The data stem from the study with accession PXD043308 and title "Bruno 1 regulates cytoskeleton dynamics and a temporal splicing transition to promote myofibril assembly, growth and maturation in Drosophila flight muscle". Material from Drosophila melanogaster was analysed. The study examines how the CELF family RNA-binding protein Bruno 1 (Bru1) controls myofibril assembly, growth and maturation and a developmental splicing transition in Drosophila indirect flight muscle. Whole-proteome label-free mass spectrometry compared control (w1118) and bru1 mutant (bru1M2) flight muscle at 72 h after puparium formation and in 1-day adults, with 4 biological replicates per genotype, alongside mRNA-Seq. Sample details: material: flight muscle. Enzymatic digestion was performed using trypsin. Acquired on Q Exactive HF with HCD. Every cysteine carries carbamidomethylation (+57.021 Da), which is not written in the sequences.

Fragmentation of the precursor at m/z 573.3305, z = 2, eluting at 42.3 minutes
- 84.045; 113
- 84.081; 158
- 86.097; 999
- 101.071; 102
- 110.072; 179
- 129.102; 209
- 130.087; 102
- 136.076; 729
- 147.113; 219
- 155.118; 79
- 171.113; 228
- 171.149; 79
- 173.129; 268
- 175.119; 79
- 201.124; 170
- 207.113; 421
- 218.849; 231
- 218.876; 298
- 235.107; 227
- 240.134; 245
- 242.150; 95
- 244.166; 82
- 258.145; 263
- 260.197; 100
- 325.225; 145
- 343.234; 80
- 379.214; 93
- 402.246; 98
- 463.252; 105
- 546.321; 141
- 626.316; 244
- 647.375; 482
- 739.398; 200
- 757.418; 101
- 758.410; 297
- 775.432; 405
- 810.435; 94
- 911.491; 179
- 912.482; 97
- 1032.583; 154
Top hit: LGSIQTSAQLK (almost certain, 99%)
PTMs: none
Chemical formula: C49H88N14O17
Mass error: +1.1 ppm
Bond coverage: 8 of 10
Observed mass: 1144.646 Da
Stretches of unproven order: L1-G2, S7-A8
Annotation:
86.10 imm(L/I)
647.38 y_6
775.43 y_7
758.41 b_8
173.13 internal SI-28
258.15 b_3
240.13 b_3-18
171.11 b_2
147.11 y_1
129.10 y_1-18
201.12 internal SI
84.08 imm(K-17)
546.32 y_5
84.05 imm(Q-17)
101.07 imm(Q)
130.09 y_1-17
757.42 y_7-18
260.20 y_2
242.15 internal IQ
379.21 y_7-18^2
Probable second peptide in the scan: YATALYSAASK, charge 2, m/z 573.30; its peaks: b_2 235.11, y_5 463.25, y_6 626.32, y_7 739.40, y_8 810.44, y_9 911.49